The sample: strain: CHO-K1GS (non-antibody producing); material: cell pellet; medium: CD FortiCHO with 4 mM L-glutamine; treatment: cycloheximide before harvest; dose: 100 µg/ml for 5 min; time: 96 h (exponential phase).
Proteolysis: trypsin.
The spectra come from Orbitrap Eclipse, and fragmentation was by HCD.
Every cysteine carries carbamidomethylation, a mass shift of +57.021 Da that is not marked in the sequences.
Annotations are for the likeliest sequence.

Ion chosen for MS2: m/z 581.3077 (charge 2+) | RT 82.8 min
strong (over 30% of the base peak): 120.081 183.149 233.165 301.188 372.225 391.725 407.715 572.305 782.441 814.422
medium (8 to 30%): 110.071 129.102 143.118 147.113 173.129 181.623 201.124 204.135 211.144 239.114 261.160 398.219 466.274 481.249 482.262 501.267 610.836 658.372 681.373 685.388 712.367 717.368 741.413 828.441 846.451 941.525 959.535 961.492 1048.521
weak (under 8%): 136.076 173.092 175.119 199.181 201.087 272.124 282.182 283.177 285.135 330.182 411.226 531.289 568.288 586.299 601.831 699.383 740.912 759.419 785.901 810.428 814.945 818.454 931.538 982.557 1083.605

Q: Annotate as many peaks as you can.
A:
  120.081 Imm-F
  173.129 a(2)
  175.119 y(1)
  201.124 b(2)
  330.182 b(3)-H2O
  407.715 y(6)^2
  481.249 y(7)^2
  531.289 y(4)
  572.305 precursor-H2O^2
  717.368 y(5)
  814.422 y(6)
  961.492 y(7)
  1048.521 y(8)

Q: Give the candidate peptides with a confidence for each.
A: ISFPWNEIR (confidence 99%)
Likely also present: LFLFHTSLPIAEAPGK (3+), giving y(1) 147.113, y(2) 204.135, b(2) 261.160, y(3) 301.188, y(4) 372.225, y(5) 501.267, b(5) 658.372, y(7) 685.388, b(6) 759.419, y(8) 782.441, b(7) 846.451, b(8) 959.535, y(10) 982.557, y(11) 1083.605